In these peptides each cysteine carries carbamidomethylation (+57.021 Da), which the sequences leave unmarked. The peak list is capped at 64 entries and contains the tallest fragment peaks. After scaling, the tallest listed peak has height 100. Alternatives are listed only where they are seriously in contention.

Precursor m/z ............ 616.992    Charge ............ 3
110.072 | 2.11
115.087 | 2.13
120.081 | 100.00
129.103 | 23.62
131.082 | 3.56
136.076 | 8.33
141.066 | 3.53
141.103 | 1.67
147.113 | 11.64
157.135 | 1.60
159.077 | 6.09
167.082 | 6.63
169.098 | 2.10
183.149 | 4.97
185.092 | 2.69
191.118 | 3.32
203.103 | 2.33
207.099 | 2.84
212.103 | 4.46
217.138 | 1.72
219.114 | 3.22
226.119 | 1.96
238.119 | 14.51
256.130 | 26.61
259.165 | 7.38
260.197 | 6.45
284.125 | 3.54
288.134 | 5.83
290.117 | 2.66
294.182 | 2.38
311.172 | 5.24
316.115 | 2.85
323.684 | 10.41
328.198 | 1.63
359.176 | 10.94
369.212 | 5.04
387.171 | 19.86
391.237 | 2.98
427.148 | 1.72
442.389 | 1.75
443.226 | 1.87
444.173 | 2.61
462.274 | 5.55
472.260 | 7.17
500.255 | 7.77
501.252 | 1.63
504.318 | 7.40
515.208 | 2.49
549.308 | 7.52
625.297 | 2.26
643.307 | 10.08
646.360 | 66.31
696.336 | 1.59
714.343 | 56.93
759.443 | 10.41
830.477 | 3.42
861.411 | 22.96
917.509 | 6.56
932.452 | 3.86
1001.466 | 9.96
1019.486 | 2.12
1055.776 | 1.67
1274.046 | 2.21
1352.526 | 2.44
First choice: KAQDEAAFASALPSAMLK
Confidence: high, 99%
Elemental formula: C81H133N21O26S | Matched intensity: 84% | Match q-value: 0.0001 | Precursor neutral mass: 1847.954 Da | Order taken from the database: K1-Q3, E5-A6
Fragment annotation:
120.081 → F immonium
129.103 → y1-H2O
131.082 → internal AS-CO
141.066 → internal AS-H2O
147.113 → y1
159.077 → internal AS
167.082 → internal PS-H2O
185.092 → internal PS
191.118 → internal AF-CO
219.114 → internal AF
238.119 → internal PSA-H2O
256.130 → internal PSA
260.197 → y2
290.117 → internal SAM
311.172 → b3-NH3
316.115 → internal DEA
323.684 → y6++
328.198 → b3
369.212 → internal SALP
387.171 → internal PSAM
391.237 → y3
443.226 → b4
444.173 → internal AQDE
462.274 → y4
500.255 → internal PSAML
549.308 → y5
625.297 → b6-H2O
643.307 → b6
646.360 → y6
696.336 → b7-H2O
714.343 → b7
759.443 → y7
830.477 → y8
861.411 → b8
917.509 → y9
932.452 → b9
1001.466 → b10-H2O
1019.486 → b10

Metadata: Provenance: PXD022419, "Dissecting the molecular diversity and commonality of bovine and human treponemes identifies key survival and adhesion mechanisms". Sample conditions: organism: Treponema sp. T19; material: cell pellet. The digestion used trypsin. For these measurements the instrument was Q Exactive.